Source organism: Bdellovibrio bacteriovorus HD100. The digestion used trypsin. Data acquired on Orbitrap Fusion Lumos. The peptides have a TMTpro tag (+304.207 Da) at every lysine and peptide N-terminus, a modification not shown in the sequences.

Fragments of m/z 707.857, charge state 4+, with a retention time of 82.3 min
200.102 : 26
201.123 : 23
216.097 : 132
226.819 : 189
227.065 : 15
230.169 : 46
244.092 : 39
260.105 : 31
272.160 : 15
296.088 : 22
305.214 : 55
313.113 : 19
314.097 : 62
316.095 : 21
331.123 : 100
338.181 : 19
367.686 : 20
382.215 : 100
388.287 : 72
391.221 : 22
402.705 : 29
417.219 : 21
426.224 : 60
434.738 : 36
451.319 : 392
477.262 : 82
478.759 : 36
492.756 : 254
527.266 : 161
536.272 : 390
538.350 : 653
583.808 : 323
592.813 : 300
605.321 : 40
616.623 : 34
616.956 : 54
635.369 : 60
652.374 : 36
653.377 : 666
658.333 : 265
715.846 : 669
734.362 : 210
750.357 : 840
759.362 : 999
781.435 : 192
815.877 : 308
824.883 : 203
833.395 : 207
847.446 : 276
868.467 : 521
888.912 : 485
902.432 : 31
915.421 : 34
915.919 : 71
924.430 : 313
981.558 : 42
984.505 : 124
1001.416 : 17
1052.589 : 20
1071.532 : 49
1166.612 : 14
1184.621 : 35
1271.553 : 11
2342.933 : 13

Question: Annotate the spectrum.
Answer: 451.32 y1+; 538.35 y2+; 653.38 y3+; 781.44 y4+; 391.22 y4++; 868.47 y5+; 434.74 y5++; 981.56 y6+; 1052.59 y7+; 477.26 b2+; 605.32 b3+; 734.36 b4+; 847.45 b5+; 984.51 b6+; 492.76 b6++; 1071.53 b7+; 536.27 b7++; 1184.62 b8+; 592.81 b8++; 658.33 b9++; 715.85 b10++; 759.36 b11++; 824.88 b12++; 888.91 b13++; 924.43 b14++; 635.37 y3-H2O+; 382.22 y4-H2O++; 426.22 y5-NH3++; 527.27 b7-H2O++; 1166.61 b8-H2O+; 583.81 b8-H2O++; 750.36 b11-H2O++; 815.88 b12-H2O++; 915.42 b14-H2O++; 915.92 b14-NH3++; 200.10 internal QA; 201.12 internal SL; 216.10 internal SQ; 244.09 internal DQ; 260.11 internal MQ; 272.16 internal AIS; 313.11 internal SQD-H2O; 331.12 internal SQD; 338.18 internal IHS; 305.21 intact tag

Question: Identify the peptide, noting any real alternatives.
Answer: GDQEIHSLMDSMQAISQDSK
Estimated probability: 0.99
Alternatives: n/a

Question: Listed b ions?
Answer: b2, b3, b4, b5, b6, b7, b8, b9, b10, b11, b12, b13 and b14.

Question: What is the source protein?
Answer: Putative methyl accepting chemotaxis protein (Bd1340, Q6MNB9), residues 293 to 312.